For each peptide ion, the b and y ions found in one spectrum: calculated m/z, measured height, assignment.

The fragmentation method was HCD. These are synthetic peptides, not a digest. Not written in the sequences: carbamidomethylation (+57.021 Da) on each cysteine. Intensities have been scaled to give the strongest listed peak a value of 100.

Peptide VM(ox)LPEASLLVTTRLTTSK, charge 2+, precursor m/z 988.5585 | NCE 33
147.113 | 7 "y(1)+"
234.145 | 6 "y(2)+"
247.111 | 100 "b(2)+"
335.193 | 8 "y(3)+"
360.195 | 35 "b(3)+"
436.240 | 6 "y(4)+"
586.291 | 5 "b(5)+"
657.328 | 5 "b(6)+"
705.425 | 4 "y(6)+"
760.438 | 4 "y(14)++"
806.473 | 6 "y(7)+"
808.965 | 61 "y(15)++"
857.444 | 4 "b(8)+"
865.507 | 25 "y(16)++"
907.521 | 41 "y(8)+"
939.024 | 3 "y(17)++"
970.528 | 4 "b(9)+"
1006.589 | 41 "y(9)+"
1119.673 | 35 "y(10)+"
1232.757 | 22 "y(11)+"
1319.789 | 36 "y(12)+"
1390.826 | 26 "y(13)+"
1519.869 | 10 "y(14)+"
1616.922 | 90 "y(15)+"
1730.006 | 14 "y(16)+"

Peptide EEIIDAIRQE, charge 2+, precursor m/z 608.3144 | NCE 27
148.060 | 1 "y(1)+"
259.092 | 44 "b(2)+"
276.119 | 3 "y(2)+"
372.177 | 25 "b(3)+"
422.730 | 5 "y(7)++"
432.220 | 26 "y(3)+"
479.272 | 4 "y(8)++"
485.261 | 2 "b(4)+"
545.304 | 17 "y(4)+"
616.341 | 33 "y(5)+"
671.325 | 3 "b(6)+"
731.368 | 100 "y(6)+"
844.452 | 68 "y(7)+"
940.510 | 4 "b(8)+"
957.536 | 26 "y(8)+"

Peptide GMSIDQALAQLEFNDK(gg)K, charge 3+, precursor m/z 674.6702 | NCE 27
147.113 | 10 "y(1)+"
189.069 | 47 "b(2)+"
276.101 | 38 "b(3)+"
383.198 | 5 "y(5)++"
389.185 | 4 "b(4)+"
389.251 | 32 "y(2)+"
447.719 | 2 "y(6)++"
504.278 | 20 "y(3)+"
568.291 | 9 "y(8)++"
603.809 | 15 "y(9)++"
618.321 | 34 "y(4)+"
660.351 | 16 "y(10)++"
695.870 | 18 "y(11)++"
703.308 | 8 "b(7)+"
759.899 | 18 "y(12)++"
765.389 | 73 "y(5)+"
816.392 | 8 "b(8)+"
817.413 | 78 "y(13)++"
873.955 | 30 "y(14)++"
887.429 | 5 "b(9)+"
894.432 | 81 "y(6)+"
917.471 | 100 "y(15)++"
1007.516 | 55 "y(7)+"
1015.488 | 11 "b(10)+"
1135.574 | 29 "y(8)+"
1206.611 | 45 "y(9)+"
1319.695 | 17 "y(10)+"
1390.733 | 6 "y(11)+"